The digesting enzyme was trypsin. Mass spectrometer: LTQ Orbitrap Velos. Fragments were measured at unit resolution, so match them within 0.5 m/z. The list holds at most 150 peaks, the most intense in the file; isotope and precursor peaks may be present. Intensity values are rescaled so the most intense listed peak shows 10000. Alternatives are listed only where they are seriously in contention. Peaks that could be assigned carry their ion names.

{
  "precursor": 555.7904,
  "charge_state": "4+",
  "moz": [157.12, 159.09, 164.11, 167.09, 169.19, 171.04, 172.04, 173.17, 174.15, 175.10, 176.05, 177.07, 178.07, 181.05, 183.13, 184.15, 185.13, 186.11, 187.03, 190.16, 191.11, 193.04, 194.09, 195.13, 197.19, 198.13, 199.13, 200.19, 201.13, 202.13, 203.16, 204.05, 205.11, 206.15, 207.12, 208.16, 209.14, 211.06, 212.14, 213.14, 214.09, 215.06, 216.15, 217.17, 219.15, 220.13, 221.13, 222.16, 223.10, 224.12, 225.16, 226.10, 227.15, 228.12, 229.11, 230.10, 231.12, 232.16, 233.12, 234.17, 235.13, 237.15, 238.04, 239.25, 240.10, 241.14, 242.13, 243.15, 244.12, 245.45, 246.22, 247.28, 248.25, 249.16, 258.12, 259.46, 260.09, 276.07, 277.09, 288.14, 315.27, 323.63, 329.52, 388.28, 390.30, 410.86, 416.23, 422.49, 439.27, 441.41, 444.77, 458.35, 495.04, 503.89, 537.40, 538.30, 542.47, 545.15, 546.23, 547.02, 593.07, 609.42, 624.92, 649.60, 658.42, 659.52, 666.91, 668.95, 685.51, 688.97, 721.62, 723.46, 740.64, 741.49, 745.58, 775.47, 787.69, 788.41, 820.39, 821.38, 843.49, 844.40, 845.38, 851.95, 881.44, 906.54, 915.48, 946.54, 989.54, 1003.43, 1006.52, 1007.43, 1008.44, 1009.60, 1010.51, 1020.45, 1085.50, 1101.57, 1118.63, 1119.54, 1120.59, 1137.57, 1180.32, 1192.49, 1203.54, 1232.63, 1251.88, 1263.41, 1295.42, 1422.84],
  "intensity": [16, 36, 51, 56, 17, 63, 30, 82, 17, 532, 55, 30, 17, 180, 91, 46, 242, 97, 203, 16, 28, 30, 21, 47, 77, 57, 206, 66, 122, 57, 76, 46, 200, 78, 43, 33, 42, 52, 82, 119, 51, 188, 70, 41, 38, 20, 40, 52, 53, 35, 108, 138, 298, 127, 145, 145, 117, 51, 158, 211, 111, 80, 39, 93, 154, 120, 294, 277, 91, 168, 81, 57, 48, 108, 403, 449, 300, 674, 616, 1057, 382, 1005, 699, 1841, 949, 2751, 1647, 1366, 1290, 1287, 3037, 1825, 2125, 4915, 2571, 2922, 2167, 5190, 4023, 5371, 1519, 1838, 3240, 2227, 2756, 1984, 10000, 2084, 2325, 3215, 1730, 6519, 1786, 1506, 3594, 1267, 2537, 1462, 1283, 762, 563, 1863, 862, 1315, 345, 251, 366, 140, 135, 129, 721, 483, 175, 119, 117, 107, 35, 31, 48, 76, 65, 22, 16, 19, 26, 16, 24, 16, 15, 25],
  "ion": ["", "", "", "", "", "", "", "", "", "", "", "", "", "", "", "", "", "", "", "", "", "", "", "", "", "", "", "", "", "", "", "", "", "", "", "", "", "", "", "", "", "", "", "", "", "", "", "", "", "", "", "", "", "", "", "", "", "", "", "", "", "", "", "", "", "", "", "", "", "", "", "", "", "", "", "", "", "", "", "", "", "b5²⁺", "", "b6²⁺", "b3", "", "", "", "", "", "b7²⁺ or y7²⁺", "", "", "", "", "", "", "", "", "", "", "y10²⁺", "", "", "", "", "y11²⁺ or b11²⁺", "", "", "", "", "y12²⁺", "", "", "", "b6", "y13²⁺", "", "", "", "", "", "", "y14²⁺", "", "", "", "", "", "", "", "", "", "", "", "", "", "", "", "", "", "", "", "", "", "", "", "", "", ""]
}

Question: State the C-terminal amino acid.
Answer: Residue: arginine (R).

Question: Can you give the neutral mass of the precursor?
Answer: The expression (m/z − 1.00728) × 4 evaluates to 2219.132 Da.

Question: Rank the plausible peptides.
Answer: NR[Label:13C(6)]LQQELDDLTVDLDHQR[Label:13C(6)]
Assignment confidence: 99%

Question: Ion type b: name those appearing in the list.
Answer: b3, b5 and b6.

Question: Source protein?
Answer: Myosin-10 (MYH10, P35580), residues 1423 to 1440.

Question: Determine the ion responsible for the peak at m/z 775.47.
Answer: The peak at m/z 775.47 comes from b6, that is, the first 6 residues (NRLQQE), charge 1+.

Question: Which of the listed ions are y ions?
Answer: y10, y12, y13 and y14.